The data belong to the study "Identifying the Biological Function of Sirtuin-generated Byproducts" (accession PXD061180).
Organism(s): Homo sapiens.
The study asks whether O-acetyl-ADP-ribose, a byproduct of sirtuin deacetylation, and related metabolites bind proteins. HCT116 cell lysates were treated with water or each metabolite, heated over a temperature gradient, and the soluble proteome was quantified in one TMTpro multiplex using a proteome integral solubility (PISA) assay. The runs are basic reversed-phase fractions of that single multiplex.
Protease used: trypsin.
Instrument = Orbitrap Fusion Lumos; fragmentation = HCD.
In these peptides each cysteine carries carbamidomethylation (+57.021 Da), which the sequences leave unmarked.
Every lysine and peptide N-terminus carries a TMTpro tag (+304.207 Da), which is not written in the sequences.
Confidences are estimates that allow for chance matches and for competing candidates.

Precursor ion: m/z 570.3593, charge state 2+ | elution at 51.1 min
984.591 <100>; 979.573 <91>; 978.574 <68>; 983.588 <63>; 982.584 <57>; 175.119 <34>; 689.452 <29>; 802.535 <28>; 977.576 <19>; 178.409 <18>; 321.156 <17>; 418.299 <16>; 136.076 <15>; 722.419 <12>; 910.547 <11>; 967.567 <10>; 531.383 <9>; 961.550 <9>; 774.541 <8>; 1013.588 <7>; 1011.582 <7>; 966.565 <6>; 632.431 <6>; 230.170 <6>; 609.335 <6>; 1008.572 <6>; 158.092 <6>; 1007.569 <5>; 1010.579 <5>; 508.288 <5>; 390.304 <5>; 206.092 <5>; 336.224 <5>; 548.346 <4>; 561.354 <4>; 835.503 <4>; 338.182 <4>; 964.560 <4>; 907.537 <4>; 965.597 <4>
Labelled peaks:
175.119: y1
338.182: y2
508.288: y4
609.335: y5
722.419: y6
418.299: b1
531.383: b2
632.431: b3
689.452: b4
802.535: b5
965.597: b6
158.092: y1-NH3
321.156: y2-NH3
390.304: a1
774.541: a5
561.354: p-H2O^2+
136.076: immonium Y
Putative peptide: LLTGLYR (very high, 98%)
Modified residues: only the fixed ones | Calculated monoisotopic mass: 1138.7035 Da | Cleavages seen: 6 of 6 | Protein: Signal recognition particle receptor subunit beta (SRPRB, Q9Y5M8) | Precursor neutral mass: 1138.704 Da